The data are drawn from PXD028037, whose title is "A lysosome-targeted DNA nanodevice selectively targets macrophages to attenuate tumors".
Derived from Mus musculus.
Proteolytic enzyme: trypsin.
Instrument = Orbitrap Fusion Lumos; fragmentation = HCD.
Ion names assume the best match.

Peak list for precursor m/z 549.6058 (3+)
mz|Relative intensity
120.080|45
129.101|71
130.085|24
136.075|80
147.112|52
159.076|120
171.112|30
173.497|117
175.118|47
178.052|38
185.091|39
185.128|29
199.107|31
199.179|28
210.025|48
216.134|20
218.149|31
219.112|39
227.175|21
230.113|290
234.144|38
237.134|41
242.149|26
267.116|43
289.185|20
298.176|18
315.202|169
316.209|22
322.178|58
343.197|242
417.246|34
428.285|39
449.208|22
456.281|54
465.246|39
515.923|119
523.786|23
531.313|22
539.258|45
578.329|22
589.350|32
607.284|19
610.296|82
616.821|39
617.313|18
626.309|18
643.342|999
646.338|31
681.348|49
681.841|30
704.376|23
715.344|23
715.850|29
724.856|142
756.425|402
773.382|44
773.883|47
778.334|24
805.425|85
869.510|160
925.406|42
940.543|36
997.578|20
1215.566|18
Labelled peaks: [(315.202, "y(3)-H2O"), (724.856, "y(12)(2+)"), (515.923, "y(13)(3+)"), (129.101, "y(1)-H2O"), (147.112, "y(1)"), (681.348, "y(11)(2+)"), (773.883, "y(13)(2+)+i"), (773.382, "y(13)(2+)"), (925.406, "b(8)-H2O"), (616.821, "y(10)(2+)"), (234.144, "y(2)"), (199.107, "b(2)"), (171.112, "a(2)"), (715.850, "y(12)-H2O(2+)"), (130.085, "y(1)-NH3"), (704.376, "y(6)"), (523.786, "y(8)(2+)"), (216.134, "y(2)-H2O")]
Rank 1: TPSEADRWLEEVSK
Match confidence: secure
PTMs: none; Molecular formula: C71H111N19O26; Error: +0.5 ppm; Explained intensity: 21%; Backbone bonds with an ion: 8 of 13; Organism: Mus musculus; Stretches of unproven order: A5-D6, R7-W8, L9-V12
Apparently also in the isolation window: TGAIIPELER/2 at m/z 549.81, with b(2) 159.076, y(1) 175.118, b(3) 230.113, b(4) 343.197, y(3) 417.246, b(5) 456.281, y(5) 643.342, y(6) 756.425, y(7) 869.510, y(8) 940.543